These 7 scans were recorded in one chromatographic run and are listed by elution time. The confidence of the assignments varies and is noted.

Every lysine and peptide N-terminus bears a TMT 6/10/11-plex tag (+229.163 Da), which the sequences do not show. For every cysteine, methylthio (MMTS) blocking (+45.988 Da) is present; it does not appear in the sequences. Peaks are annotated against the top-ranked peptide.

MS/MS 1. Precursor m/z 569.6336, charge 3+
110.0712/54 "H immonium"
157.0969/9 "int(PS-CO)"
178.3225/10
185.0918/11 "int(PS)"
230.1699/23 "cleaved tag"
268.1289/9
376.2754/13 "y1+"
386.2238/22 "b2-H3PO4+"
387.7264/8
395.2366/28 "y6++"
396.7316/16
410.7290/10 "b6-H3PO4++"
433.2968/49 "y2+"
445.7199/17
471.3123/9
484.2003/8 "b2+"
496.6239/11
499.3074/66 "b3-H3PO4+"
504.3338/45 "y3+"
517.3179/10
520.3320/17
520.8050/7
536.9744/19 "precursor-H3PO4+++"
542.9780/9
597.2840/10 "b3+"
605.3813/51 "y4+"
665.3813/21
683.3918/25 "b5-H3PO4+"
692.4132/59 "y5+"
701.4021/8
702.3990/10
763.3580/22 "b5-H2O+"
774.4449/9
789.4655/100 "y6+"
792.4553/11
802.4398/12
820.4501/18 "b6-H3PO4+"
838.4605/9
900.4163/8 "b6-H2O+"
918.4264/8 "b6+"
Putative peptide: S(+79.97)SIPSHPSTAGK 50%; SS(+79.97)IPSHPSTAGK 45%

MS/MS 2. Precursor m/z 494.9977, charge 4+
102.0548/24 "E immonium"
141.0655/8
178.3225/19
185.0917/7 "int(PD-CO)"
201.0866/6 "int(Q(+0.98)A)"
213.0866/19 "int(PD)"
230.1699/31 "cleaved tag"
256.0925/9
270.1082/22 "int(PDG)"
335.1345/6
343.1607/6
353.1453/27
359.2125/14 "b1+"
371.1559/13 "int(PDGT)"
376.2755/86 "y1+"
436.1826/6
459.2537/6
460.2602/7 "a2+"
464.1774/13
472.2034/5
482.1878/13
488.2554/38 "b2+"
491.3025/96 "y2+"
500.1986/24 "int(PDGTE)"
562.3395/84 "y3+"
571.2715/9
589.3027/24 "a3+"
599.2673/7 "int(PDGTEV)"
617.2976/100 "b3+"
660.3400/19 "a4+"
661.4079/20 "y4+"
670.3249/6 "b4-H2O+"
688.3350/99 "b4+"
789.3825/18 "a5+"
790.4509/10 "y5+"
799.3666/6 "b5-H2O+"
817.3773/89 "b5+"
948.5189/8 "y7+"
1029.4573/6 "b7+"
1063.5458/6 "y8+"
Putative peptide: EEQ(+0.98)AEPDGTEVADK 99%

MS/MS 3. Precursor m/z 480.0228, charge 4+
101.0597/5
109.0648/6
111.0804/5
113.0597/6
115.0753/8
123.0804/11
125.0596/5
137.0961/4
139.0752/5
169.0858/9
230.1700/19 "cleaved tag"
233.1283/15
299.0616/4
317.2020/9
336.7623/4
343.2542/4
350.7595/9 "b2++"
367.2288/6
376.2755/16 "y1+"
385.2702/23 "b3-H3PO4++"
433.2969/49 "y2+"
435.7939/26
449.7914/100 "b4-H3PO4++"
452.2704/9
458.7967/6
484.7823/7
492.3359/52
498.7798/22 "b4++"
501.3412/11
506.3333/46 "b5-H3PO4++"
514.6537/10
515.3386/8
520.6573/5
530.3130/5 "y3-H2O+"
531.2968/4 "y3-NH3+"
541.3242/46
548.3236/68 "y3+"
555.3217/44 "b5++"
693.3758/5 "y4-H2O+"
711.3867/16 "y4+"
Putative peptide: KLS(+79.97)ELPYN(+0.98)GK 85%; none of these 15%

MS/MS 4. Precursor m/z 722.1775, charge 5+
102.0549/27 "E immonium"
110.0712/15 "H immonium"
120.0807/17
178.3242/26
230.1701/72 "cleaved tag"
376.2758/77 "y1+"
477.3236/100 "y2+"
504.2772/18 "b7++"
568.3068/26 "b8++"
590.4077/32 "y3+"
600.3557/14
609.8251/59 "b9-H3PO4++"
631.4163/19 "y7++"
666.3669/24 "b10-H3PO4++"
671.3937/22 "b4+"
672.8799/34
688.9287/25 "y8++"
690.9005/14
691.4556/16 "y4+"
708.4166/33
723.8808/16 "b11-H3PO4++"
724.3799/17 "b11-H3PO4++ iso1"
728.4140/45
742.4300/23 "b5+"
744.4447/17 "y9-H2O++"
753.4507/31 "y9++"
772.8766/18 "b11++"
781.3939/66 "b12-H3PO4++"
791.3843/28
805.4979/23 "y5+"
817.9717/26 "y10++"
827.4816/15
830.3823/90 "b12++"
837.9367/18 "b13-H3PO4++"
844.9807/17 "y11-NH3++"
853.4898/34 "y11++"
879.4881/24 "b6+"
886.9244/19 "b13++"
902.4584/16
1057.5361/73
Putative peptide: ALQEAHQQT(+79.97)LDDLQAEEDKVNTLTK selected as M+1 70%; ALQEAHQQT(+79.97)LDDLQ(+0.98)AEEDKVNTLTK 30%

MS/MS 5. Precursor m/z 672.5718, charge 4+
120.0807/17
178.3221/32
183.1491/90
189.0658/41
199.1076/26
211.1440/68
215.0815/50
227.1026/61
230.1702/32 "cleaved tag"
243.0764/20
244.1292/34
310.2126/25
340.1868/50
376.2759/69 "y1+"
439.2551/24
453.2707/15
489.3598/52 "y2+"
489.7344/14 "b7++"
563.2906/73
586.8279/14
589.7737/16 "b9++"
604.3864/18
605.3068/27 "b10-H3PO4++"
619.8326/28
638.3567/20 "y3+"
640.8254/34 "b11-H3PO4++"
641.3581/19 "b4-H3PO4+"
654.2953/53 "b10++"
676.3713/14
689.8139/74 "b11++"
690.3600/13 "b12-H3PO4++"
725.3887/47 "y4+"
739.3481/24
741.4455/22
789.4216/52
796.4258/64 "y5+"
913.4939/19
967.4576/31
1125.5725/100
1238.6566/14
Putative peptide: DRAS(+79.97)PAAAEEAVPEWASCLK selected as M+2 99%

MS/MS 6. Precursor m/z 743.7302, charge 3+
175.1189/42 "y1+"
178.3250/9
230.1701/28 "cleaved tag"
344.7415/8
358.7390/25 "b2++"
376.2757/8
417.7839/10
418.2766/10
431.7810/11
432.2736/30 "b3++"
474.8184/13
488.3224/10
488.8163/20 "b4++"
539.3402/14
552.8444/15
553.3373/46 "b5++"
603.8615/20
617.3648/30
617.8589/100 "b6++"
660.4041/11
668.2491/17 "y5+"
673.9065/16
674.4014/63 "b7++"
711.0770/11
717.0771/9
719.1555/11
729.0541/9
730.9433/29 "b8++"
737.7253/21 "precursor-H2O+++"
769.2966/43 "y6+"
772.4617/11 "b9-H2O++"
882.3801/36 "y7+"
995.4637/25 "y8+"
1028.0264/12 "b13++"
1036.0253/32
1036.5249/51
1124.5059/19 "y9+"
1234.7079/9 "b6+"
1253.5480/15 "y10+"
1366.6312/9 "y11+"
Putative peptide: KQ(+0.98)FLEELLTTQCDR 99%

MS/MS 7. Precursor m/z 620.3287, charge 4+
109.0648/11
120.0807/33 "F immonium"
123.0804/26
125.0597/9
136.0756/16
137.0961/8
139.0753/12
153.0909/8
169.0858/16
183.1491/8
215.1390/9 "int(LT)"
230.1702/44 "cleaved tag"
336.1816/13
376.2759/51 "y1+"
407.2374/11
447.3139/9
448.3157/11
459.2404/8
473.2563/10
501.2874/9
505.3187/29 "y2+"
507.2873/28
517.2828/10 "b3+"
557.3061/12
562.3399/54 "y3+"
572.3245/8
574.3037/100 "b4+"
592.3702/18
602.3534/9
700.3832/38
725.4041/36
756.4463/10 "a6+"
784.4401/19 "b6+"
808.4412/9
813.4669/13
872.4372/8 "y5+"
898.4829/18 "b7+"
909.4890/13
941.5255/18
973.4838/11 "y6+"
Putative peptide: EASGPINFTVFLTM(+31.99)FGEK 85%; none of these 15%

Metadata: Source species: Mus musculus. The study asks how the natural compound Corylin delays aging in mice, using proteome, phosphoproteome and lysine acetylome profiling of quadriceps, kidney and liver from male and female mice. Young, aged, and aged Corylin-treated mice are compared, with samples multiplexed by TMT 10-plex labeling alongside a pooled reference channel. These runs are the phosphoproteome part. Conditions of this sample: strain: C57BL/6J; material: quadriceps muscle; extract: TiO2 phosphopeptide enrichment (acetyl-lysine flow-through); sex: male; mixed groups: young, aged, aged + Corylin, pooled reference. Cleavage enzyme: trypsin. Acquisition instrument: Orbitrap Fusion Lumos.